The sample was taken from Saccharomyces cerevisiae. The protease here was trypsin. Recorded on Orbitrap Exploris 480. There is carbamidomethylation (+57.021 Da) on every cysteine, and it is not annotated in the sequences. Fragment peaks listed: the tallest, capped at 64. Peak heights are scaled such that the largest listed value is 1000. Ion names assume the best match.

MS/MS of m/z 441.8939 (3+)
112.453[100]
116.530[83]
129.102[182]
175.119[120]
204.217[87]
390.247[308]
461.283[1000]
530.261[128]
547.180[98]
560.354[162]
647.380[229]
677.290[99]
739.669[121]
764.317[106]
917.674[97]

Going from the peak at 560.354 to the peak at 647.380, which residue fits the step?
The gap comes to 87.026. The residue that fits is serine (S), residue mass 87.032.

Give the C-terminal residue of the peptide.
Arginine, written R.

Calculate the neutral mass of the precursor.
In daltons, 1322.660, from (m/z − 1.00728) × 3.

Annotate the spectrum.
175.119: y1 +R; 390.247: y3 +SK; 461.283: y4 +A; 560.354: y5 +V; 647.380: y6 +S; 530.261: b5; 677.290: b6 +M(ox); 764.317: b7 +S

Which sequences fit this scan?
1. KANESM(ox)SVASKR | 99%

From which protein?
Mitochondrial phosphate carrier protein 2 (PIC2, P40035), residues 244 to 255.